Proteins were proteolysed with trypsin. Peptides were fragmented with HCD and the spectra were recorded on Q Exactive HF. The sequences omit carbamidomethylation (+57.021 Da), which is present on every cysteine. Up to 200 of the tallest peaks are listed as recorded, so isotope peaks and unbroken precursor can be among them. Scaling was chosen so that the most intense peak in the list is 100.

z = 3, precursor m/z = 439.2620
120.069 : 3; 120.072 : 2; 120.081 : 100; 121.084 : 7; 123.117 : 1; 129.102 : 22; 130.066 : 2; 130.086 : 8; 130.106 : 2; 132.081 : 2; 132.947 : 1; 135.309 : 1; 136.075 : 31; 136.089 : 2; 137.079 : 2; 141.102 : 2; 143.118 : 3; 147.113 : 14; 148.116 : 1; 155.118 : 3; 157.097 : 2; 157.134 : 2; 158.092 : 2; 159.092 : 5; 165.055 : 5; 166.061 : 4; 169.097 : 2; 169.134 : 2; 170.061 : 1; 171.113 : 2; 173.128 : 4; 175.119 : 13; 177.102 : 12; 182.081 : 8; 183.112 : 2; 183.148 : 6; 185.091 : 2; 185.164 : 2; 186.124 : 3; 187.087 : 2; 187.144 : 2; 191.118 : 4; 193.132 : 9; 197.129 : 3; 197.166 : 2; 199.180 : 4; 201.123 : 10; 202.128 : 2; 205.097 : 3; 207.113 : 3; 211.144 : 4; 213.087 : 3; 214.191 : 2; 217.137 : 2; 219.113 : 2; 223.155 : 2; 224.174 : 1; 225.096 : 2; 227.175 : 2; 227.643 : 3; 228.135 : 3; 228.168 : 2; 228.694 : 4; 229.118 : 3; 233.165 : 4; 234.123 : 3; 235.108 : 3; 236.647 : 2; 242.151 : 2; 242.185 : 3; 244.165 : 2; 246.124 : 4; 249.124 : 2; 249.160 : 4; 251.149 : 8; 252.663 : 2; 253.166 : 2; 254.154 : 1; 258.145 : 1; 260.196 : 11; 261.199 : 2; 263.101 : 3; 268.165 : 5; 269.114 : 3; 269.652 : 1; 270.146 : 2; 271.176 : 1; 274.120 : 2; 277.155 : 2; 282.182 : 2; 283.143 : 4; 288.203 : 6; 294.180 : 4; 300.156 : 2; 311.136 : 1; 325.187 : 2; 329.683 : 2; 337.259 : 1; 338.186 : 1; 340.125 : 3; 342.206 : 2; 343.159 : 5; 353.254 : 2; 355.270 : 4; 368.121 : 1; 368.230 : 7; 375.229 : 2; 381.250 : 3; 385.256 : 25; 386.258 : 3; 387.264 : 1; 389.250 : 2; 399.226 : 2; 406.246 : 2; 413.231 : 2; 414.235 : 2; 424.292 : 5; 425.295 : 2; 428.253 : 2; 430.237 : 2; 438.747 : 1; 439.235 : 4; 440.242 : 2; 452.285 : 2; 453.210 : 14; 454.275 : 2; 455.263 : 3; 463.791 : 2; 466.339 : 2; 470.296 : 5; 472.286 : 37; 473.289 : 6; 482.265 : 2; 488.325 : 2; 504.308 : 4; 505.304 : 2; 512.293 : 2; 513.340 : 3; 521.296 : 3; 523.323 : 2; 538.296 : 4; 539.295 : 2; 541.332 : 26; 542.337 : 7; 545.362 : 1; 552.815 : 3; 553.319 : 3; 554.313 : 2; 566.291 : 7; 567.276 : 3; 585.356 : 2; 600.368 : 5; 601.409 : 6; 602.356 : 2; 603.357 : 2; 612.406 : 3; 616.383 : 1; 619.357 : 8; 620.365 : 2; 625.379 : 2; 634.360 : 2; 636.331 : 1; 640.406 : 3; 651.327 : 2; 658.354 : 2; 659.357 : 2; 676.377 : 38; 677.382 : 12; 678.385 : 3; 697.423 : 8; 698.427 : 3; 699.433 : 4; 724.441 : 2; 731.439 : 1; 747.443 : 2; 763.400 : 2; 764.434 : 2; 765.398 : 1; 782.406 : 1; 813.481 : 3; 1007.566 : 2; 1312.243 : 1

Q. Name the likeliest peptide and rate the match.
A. KLIDAVGFSPLR
Confidence: 99%

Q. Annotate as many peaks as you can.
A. imm(F) at 120.081; imm(F)+i at 121.084; int(VG-CO) at 129.102; int(VG-CO)+i at 130.106; int(AV-CO) at 143.118; int(VG) at 157.097; y1-NH3 at 158.092; b3-H2O(2+) at 169.134; int(AV) at 171.113; y1 at 175.119; int(GF-CO) at 177.102; int(PL-CO) at 183.148; int(SP) at 185.091; y3(2+) at 193.132; int(LI-CO) at 199.180; int(ID-CO) at 201.123; int(ID-CO)+i at 202.128; int(GF) at 205.097; int(FS-CO) at 207.113; int(PL) at 211.144; a2 at 214.191; b2-H2O at 224.174; int(LI) at 227.175; y4-H2O(2+) at 227.643; y4-NH3(2+) at 228.135; int(ID) at 229.118; int(FS) at 235.108; y4(2+) at 236.647; b2 at 242.185; y2 at 288.203; int(IDA) at 300.156; y6-H2O(2+) at 329.683; b3-H2O at 337.259; int(DAVG) at 343.159; b3 at 355.270; y3-NH3 at 368.230; y3 at 385.256; y3+i at 386.258; y3+2i at 387.264; int(IDAV) at 399.226; b8-NH3(2+) at 414.235; b4-H2O at 452.285; y4-H2O at 454.275; y4-NH3 at 455.263; b4 at 470.296; y4 at 472.286; y4+i at 473.289; a5 at 513.340; b5-H2O at 523.323; b5 at 541.332; b5+i at 542.337; a6 at 612.406; y5 at 619.357; y5+i at 620.365; b6 at 640.406; y6-NH3 at 659.357; y6 at 676.377; y6+i at 677.382; y6+2i at 678.385; b7 at 697.423; b7+i at 698.427

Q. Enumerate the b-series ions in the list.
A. b2, b3, b4, b5, b6 and b7.